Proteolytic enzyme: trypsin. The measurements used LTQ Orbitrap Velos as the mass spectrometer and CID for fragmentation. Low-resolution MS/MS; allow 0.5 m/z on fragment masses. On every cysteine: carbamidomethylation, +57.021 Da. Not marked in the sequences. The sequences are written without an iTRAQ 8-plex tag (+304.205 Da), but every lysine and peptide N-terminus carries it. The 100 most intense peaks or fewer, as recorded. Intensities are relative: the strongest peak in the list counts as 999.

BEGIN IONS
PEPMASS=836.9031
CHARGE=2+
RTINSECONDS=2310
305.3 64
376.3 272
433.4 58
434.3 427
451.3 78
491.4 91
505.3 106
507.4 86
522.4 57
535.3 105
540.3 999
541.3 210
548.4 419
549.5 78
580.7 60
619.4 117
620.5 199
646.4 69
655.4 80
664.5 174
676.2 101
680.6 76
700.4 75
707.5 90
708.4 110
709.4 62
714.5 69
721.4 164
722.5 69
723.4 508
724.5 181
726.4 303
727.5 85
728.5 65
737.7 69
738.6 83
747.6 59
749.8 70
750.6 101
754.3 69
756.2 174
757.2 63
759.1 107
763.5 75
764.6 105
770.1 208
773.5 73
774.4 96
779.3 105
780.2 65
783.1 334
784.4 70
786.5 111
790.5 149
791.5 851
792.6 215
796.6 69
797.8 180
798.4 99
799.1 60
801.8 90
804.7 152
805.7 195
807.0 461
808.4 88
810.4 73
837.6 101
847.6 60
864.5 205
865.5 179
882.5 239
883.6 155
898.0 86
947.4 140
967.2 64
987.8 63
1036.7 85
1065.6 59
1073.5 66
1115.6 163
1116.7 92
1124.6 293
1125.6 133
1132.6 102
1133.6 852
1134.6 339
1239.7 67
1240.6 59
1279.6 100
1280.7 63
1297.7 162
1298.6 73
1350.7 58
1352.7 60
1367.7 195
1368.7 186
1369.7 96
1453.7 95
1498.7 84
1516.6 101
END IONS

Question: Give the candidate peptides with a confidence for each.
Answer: ENAGDRADFW(+31.99)R
Confidence in the match: fairly confident, 90%

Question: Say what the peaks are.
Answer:
434.3,b_1
522.4,y_3-H2O
540.3,y_3
541.3,y_3 M+1
548.4,b_2
549.5,b_2 M+1
619.4,b_3
620.5,y_10^2+
655.4,y_4
708.4,y_5-H2O
726.4,y_5
727.5,y_5 M+1
763.5,a_5
773.5,b_5-H2O
774.4,b_5-NH3
791.5,b_5
792.6,b_5 M+1
882.5,y_6
883.6,y_6 M+1
1115.6,b_8-H2O
1116.7,b_8-H2O M+1
1125.6,y_9
1133.6,b_8
1134.6,b_8 M+1
1239.7,y_10
1240.6,y_10 M+1
1280.7,b_9
1498.7,b_10

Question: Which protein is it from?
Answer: Tight junction protein 2 (Tjp2, A0ABK0LFN1, Rattus norvegicus), residues 725 to 735 (not unique: other genes encoding it, 2).

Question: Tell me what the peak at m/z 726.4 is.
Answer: The signal at m/z 726.4 is annotated y_5: the last 5 residues (ADFWR), charge 1+.

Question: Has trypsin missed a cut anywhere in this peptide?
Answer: Number missed: 1, directly after R6.

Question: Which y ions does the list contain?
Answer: y3, y4, y5, y6, y9 and y10.